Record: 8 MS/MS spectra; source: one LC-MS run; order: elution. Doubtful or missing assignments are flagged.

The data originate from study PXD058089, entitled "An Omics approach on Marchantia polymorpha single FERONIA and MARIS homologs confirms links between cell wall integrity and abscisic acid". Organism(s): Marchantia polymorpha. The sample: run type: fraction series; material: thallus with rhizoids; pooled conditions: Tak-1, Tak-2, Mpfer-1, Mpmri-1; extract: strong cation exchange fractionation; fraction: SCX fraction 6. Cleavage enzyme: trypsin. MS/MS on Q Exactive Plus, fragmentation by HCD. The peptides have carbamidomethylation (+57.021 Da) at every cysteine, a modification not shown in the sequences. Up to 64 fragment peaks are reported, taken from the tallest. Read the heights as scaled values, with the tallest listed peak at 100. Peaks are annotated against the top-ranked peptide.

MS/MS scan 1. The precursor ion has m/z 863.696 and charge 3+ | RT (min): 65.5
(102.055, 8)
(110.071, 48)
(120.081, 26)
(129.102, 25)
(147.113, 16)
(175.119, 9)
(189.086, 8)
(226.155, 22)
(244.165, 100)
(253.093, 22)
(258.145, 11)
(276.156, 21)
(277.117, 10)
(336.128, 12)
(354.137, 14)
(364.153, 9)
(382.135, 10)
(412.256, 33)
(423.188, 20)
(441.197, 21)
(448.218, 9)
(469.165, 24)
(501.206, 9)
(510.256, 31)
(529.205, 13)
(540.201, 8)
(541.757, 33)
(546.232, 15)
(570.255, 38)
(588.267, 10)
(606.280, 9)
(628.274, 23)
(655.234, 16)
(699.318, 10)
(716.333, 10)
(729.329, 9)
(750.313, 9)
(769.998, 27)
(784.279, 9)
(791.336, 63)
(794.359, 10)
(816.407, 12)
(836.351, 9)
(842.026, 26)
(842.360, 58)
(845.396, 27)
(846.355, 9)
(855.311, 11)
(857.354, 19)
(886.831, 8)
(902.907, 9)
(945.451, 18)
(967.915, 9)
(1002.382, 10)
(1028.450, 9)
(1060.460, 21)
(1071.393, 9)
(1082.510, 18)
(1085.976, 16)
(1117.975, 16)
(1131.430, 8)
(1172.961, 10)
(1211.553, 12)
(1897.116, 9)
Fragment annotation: y(1) +K (147.11) | y(2) +P (244.17) | y(4) +PA (412.26) | y(8) (816.41) | y(9) +E (945.45) | y(10) +H (1082.51) | y(10)(2+) (541.76) | y(11) +E (1211.55) | y(11)(2+) (606.28) | y(13)(2+) +M[Oxidation]V (729.33) | y(16)(2+) +AFE (902.91) | y(19)(2+) +ADE (1060.46) | y(20)(2+) +D (1117.98) | y(21)(3+) +H (791.34) | b(3) +SEH (354.14) | b(4) +D (469.17) | b(5) +A (540.20) | b(6) +D (655.23) | b(7) +E (784.28) | b(8) +A (855.31) | b(9) +F (1002.38) | b(10) +E (1131.43) | b(15)(2+) (886.83) | b(21)(2+) (1172.96) | y(1)-H2O (129.10) | y(2)-H2O (226.16) | y(20)-CH4SO(2+) (1085.98) | b(3)-H2O (336.13) | a(2) (189.09) | parent-CH4SO(3+) (842.03) | parent-H2O(3+) (857.35) | int. HD (253.09) | int. FE (277.12) | int. EHD (382.14) | Imm-E (102.06) | Imm-H (110.07) | Imm-F (120.08) | parent-CH4SO(3+) iso1 (842.36)
Rank 1: SEHDADEAFEM[Oxidation]VEHEESSTPAPK isolated at M+1 (confidence 0.99)
Bonds covered: 16 of 22; Protein match: VWFA domain-containing protein (MARPO_0130s0041, A0A2R6W8B6); Observed mass: 2588.066 Da (M+1 peak); Residues whose order the peaks leave open: S1-E2, M11-V12, E16-T19, P20-A21

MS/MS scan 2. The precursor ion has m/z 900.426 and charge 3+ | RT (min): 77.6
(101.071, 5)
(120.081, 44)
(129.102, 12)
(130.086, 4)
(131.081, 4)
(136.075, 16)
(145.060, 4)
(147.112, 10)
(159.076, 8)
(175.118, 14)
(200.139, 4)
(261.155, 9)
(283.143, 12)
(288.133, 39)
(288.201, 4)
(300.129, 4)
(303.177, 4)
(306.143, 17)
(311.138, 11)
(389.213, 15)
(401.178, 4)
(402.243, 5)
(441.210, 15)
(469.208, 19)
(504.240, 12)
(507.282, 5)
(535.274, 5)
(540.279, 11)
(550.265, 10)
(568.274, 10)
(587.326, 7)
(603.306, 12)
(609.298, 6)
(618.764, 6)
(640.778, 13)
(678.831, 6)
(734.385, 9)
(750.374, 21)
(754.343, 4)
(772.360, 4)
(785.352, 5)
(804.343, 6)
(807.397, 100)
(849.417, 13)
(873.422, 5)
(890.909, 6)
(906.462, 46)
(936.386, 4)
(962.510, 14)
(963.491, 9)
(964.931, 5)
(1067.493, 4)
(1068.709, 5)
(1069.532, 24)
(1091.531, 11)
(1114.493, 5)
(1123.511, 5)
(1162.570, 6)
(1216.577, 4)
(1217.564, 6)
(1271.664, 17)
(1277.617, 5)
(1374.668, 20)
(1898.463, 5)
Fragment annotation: y(1) +R (175.12) | y(2) +Q (303.18) | y(3) +V (402.24) | y(5) +NA (587.33) | y(6) +F (734.39) | y(7) +D (849.42) | y(8) +L (962.51) | y(9) +E (1091.53) | y(10) +A (1162.57) | b(11) (936.39) | Imm-Q (101.07) | Imm-F (120.08)
Rank 1: IGMGGGAASSM[Oxidation]VSGQNNAELDFNAVQR isolated at M+2 (confidence 0.35); alternatively IGM[Oxidation]GGGAASSMVSGQNNAELDFNAVQR isolated at M+2 (confidence 0.30); alternatively IGM[Oxidation]GGGAASSMVSGQNN[Deamidated]AELDFNAVQR isolated at M+1 (confidence 0.15); alternatively none of these (confidence 0.20)
Protein match: phosphoribosylformylglycinamidine synthase (AXG93_2015s1190, A0A176W4C9); Observed mass: 2698.256 Da (M+2 peak)

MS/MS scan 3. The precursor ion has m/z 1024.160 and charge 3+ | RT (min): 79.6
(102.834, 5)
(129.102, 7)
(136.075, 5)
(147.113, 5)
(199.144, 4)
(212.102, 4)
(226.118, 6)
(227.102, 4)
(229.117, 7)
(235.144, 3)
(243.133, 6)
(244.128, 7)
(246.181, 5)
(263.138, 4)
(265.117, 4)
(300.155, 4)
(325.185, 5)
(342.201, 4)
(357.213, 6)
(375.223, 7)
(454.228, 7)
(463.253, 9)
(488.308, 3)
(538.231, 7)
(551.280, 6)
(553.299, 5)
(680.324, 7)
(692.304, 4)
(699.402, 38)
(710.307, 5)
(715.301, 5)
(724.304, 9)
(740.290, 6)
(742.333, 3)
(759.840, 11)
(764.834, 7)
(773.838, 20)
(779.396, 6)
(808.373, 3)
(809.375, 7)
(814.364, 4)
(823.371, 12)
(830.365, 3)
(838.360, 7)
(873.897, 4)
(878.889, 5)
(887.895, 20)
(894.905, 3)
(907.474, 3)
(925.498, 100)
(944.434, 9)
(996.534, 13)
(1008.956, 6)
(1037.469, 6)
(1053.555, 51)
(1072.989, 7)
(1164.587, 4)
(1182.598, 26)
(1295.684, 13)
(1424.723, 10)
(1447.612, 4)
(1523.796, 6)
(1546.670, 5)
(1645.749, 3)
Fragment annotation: y(1) +K (147.11) | y(2) +V (246.18) | y(3) +E (375.22) | y(4) +I (488.31) | y(6) +PN (699.40) | y(8) +PE (925.50) | y(8)(2+) (463.25) | y(9) +A (996.53) | y(10) +G (1053.56) | y(11) +E (1182.60) | y(12) +L (1295.68) | y(13) +E (1424.72) | y(14) +V (1523.80) | b(2) +DK (244.13) | b(4) +FM[Oxidation] (538.23) | b(6) +SD (740.29) | b(12) (1447.61) | b(12)(2+) (724.30) | b(13) +V (1546.67) | b(13)(2+) (773.84) | b(14) +V (1645.75) | b(14)(2+) (823.37) | b(15)(2+) +E (887.90) | b(16)(2+) +L (944.43) | b(17)(2+) +E (1008.96) | b(18)(2+) +G (1037.47) | b(19)(2+) +A (1072.99) | y(1)-H2O (129.10) | y(3)-H2O (357.21) | y(11)-H2O (1164.59) | b(2)-H2O (226.12) | b(2)-NH3 (227.10) | b(12)-H2O(2+) (715.30) | b(13)-H2O(2+) (764.83) | b(14)-H2O(2+) (814.36) | b(15)-H2O(2+) (878.89) | int. VV (199.14) | int. PN (212.10) | int. VE (229.12) | int. YV-CO (235.14) | int. EL (243.13) | int. YV (263.14) | int. TY (265.12) | int. LEG (300.16) | int. PNI (325.19) | int. VEL (342.20) | int. EPNI (454.23) | int. PEPNI (551.28) | int. PNIEV (553.30) | int. PEPNIE (680.32) | Imm-Y (136.08)
Rank 1: DKFM[Oxidation]SDGKEETYVVELEGAPEPNIEVK isolated at M+1 (confidence 0.99)
Bonds covered: 16 of 26; Observed mass: 3069.458 Da (M+1 peak); Residues whose order the peaks leave open: D1-K2, F3-M4, S5-D6, G7-Y12, P20-E21, P22-N23

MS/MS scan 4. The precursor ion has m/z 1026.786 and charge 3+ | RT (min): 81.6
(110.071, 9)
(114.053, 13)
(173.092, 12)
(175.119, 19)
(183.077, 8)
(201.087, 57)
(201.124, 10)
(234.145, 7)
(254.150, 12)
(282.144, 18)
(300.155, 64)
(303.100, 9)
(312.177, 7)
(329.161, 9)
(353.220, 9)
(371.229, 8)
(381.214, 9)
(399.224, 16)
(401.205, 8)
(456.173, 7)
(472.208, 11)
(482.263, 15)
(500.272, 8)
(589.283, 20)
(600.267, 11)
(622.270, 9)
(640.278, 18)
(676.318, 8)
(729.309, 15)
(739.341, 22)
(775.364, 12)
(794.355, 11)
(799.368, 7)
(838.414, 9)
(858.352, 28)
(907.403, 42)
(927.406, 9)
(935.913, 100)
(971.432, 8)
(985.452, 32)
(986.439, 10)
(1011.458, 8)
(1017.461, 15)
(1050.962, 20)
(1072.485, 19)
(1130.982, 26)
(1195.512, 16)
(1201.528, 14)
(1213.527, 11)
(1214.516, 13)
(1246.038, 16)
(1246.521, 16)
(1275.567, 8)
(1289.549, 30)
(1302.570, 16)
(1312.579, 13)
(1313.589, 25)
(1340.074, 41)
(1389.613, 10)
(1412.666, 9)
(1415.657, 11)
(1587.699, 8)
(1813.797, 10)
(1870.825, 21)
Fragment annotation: y(1) +R (175.12) | y(2) +H (312.18) | y(3) +C (472.21) | y(4) +Q (600.27) | y(5) +E (729.31) | y(6) +E (858.35) | y(7) +I (971.43) | y(8) +T (1072.49) | y(9) +E (1201.53) | y(10) +T (1302.57) | y(11) +L (1415.66) | y(13) +GD (1587.70) | y(13)(2+) (794.36) | y(15) +PE (1813.80) | y(15)(2+) (907.40) | y(16) +G (1870.83) | y(16)(2+) (935.91) | y(17)(2+) +V (985.45) | y(18)(2+) +M (1050.96) | y(19)(2+) +C (1130.98) | y(20)(2+) +E (1195.51) | y(21)(2+) +T (1246.04) | y(22)(2+) +S (1289.55) | y(23)(2+) +T (1340.07) | y(24)(2+) +V (1389.61) | b(2) +EA (201.09) | b(3) +V (300.16) | b(4) +V (399.22) | b(5) +T (500.27) | y(16)-NH3(2+) (927.41) | b(2)-H2O (183.08) | b(3)-H2O (282.14) | b(4)-H2O (381.21) | b(5)-H2O (482.26) | a(2) (173.09) | a(4) (371.23) | int. VT (201.12) | int. VGP (254.15) | Imm-H (110.07)
Rank 1: EAVVTSTECMVGPEGDLTETIEEQCHR isolated at M+1 (confidence 0.99)
Bonds covered: 23 of 26; Observed mass: 3077.336 Da (M+1 peak); Residues whose order the peaks leave open: E1-A2, P13-E14, G15-D16

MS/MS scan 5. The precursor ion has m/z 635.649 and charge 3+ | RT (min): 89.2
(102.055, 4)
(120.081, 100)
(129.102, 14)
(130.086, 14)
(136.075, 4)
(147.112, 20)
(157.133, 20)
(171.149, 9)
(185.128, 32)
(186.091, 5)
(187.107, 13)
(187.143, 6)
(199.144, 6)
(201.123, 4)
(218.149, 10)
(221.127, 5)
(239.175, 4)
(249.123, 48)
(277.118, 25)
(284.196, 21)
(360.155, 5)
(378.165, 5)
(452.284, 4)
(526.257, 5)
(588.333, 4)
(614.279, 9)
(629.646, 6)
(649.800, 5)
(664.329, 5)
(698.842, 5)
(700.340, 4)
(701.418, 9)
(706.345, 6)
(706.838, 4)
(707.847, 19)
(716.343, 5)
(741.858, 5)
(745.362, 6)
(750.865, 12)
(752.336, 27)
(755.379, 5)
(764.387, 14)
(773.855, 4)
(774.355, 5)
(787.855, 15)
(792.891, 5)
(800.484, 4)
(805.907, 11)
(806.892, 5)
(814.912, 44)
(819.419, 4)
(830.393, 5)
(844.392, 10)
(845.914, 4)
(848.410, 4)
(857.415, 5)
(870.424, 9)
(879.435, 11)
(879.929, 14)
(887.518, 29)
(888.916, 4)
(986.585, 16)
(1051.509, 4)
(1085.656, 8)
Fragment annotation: y(1) +K (147.11) | y(2) +A (218.15) | y(10) (1051.51) | y(10)(2+) (526.26) | y(12)(2+) +YL (664.33) | y(13)(2+) +S (707.85) | y(14)(2+) +L (764.39) | y(15)(2+) +T (814.91) | y(16)(2+) +E (879.44) | b(2) +FE (277.12) | b(3) +T (378.17) | y(1)-H2O (129.10) | y(1)-NH3 (130.09) | y(2)-NH3 (201.12) | y(13)-H2O(2+) (698.84) | y(14)-H2O(2+) (755.38) | y(15)-H2O(2+) (805.91) | y(16)-H2O(2+) (870.42) | b(3)-H2O (360.16) | a(2) (249.12) | parent-H2O(3+) (629.65) | int. AL-CO (157.13) | int. AL (185.13) | Imm-E (102.06) | Imm-F (120.08) | Imm-Y (136.08) | y(16)(2+) iso1 (879.93)
Rank 1: FETLSYLPALSQDALAK + a calcium ion in place of two protons (+37.947 Da) (site open) (confidence 0.90)
Observed mass: 1903.925 Da

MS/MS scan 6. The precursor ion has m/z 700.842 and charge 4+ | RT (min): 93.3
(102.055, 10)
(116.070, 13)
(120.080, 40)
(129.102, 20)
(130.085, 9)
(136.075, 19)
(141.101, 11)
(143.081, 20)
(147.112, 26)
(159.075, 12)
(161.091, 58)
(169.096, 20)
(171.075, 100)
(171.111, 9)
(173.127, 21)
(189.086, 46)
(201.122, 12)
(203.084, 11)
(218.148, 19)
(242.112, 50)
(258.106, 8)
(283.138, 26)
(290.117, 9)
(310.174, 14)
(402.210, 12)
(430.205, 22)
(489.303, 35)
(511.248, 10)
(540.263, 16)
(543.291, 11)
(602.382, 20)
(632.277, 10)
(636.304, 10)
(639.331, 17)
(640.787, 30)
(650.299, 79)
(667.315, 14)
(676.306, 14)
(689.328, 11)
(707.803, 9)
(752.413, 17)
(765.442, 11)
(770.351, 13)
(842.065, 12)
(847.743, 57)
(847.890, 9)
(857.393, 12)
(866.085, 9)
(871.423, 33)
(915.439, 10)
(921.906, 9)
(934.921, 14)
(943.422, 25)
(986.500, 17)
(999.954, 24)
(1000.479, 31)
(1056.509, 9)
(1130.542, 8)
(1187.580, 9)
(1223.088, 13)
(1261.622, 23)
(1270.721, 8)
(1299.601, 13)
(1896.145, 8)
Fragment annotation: nothing assigned
Rank 1: unknown
Observed mass: 2799.339 Da

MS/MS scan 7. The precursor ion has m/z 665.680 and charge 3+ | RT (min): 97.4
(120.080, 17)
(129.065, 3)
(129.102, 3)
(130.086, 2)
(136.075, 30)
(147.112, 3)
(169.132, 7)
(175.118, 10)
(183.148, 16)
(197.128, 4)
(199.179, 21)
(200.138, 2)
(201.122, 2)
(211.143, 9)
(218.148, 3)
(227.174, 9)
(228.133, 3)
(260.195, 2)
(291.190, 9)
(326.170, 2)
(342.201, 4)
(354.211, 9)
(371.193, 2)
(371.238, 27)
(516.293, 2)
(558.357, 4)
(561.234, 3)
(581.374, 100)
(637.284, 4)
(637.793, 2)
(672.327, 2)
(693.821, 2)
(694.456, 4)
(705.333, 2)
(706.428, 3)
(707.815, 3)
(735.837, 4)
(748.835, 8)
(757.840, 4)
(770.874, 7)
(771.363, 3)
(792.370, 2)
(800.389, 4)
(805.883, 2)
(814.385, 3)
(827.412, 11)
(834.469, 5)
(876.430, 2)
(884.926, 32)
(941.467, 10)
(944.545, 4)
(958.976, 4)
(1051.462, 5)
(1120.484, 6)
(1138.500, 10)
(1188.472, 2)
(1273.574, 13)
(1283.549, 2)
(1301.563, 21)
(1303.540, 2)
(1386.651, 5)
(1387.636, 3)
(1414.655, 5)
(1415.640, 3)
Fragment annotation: y(1) +R (175.12) | y(3) +PV (371.24) | y(5) +PI (581.37) | y(5)(2+) (291.19) | y(6) +I (694.46) | y(8) +SY (944.55) | y(13)(2+) (770.87) | y(14)(2+) +L (827.41) | y(15)(2+) +D (884.93) | y(16)(2+) +L (941.47) | b(2) +IL (227.17) | b(3) +D (342.20) | b(9) (1051.46) | b(10) +S (1138.50) | b(11) +Y (1301.56) | b(12) +I (1414.66) | y(3)-NH3 (354.21) | b(10)-H2O (1120.48) | b(11)-H2O (1283.55) | a(2) (199.18) | a(11) (1273.57) | a(12) (1386.65) | int. PV-CO (169.13) | int. IP-CO (183.15) | int. PV (197.13) | int. IP (211.14) | Imm-Y (136.08)
Rank 1: ILDLMDNVDSYIPIPVR + a sodium ion in place of a proton (+21.982 Da) (site open) (confidence 0.90)
Observed mass: 1994.018 Da

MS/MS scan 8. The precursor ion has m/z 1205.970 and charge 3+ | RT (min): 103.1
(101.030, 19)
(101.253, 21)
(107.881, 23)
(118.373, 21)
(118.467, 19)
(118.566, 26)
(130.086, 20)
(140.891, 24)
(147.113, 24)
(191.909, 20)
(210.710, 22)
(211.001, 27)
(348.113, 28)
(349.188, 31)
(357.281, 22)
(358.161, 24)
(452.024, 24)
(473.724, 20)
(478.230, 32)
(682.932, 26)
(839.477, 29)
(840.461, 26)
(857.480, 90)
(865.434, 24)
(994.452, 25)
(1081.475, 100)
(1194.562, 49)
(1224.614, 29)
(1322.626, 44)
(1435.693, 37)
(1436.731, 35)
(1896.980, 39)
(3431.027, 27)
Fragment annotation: y(1) +K (147.11) | y(3) +MA (349.19) | y(4) +E (478.23) | y(9) (994.45) | y(10) +S (1081.48) | y(11) +I (1194.56) | y(12) +Q (1322.63) | y(13) +I (1435.69) | b(9) (857.48) | y(1)-NH3 (130.09) | b(9)-H2O (839.48) | b(9)-NH3 (840.46) | int. LDE (358.16)
Rank 1: IQGIGAGFIPSILDVEILDEVIQISSNESVEMAK isolated at M+1 (confidence 0.90)
Bonds covered: 9 of 33; Protein match: Cysteine synthase (AXG93_4510s1100, A0A176WGR1); Observed mass: 3614.888 Da (M+1 peak); Residues whose order the peaks leave open: I1-I9, P10-V21, S26-V30, M32-A33